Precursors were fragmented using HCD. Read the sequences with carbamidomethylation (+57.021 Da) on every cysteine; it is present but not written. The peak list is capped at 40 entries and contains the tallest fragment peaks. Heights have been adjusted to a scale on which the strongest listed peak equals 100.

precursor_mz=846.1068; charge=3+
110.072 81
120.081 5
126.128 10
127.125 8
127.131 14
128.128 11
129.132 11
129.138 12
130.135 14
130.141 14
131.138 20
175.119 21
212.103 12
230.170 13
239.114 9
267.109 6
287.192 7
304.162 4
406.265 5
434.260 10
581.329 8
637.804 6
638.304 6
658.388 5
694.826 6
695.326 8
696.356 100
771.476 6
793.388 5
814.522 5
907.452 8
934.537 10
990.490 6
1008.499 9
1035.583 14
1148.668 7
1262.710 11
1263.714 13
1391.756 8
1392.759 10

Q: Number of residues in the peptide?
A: 21 residues long.

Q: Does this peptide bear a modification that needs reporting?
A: No modifications to list.

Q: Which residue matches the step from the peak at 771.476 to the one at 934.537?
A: The match is tyrosine (Y): gap 163.061, residue mass 163.063.

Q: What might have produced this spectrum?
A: TKGFFDPNTHENLTYLQLLER (prob. 90%)

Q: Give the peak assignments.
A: 110.07 = imm. H, 120.08 = imm. F, 175.12 = y1, 304.16 = y2, 658.39 = y5, 771.48 = y6, 793.39 = b7, 934.54 = y7, 1035.58 = y8, 1148.67 = y9, 1262.71 = y10, 1263.71 = y10 M+1, 1391.76 = y11, 1392.76 = y11 M+1

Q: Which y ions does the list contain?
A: y1, y2, y5, y6, y7, y8, y9, y10 and y11.

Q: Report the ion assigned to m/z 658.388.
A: The ion at m/z 658.388 is y5, corresponding to the last 5 residues (QLLER), charge 1+.